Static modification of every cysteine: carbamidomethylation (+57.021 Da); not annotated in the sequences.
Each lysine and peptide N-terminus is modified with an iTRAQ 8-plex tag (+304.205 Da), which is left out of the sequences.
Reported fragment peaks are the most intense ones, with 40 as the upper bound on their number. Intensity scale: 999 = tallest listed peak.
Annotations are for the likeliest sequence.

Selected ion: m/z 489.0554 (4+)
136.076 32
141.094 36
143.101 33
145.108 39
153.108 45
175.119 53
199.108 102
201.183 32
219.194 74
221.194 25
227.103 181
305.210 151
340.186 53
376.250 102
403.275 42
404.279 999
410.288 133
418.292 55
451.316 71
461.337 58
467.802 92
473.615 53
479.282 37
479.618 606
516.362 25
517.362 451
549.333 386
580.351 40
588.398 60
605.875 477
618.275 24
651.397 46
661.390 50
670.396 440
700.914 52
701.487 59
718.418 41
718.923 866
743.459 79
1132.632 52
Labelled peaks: 175.119 is y1 +R | 410.288 is y4^2+ +LVK | 467.802 is y5^2+ +D | 549.333 is y6^2+ +Y | 605.875 is y7^2+ +L | 670.396 is y8^2+ +E | 718.923 is y9^2+ +P | 479.618 is y9^3+ | 404.279 is b1 +V | 517.362 is b2 +L | 743.459 is b4 +PE | 661.390 is y8-H2O^2+ | 199.108 is internal PE-CO | 227.103 is internal PE | 340.186 is internal LPE | 618.275 is internal PELYD | 136.076 is Imm-Y | 305.210 is cleaved tag
Best candidate: VLPELYDLVKR - 99%
Modifications: only the fixed ones; Calculated monoisotopic mass: 1952.1920 Da; Error: +0.2 ppm; Backbone bonds with an ion: 8 of 10; Protein: alpha-L-fucosidase (PTTT1_LOCUS22677, A0A8J9X3G1); Position in protein: 222-232; Organism: Phaeodactylum tricornutum; Observed mass: 1952.192 Da; Residues whose order the peaks leave open: L8-K10

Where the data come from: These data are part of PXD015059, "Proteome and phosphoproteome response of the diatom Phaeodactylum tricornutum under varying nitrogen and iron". Origin (species): Phaeodactylum tricornutum. Sample details: material: cells. The sample was digested using trypsin. The data come from LTQ Orbitrap Velos.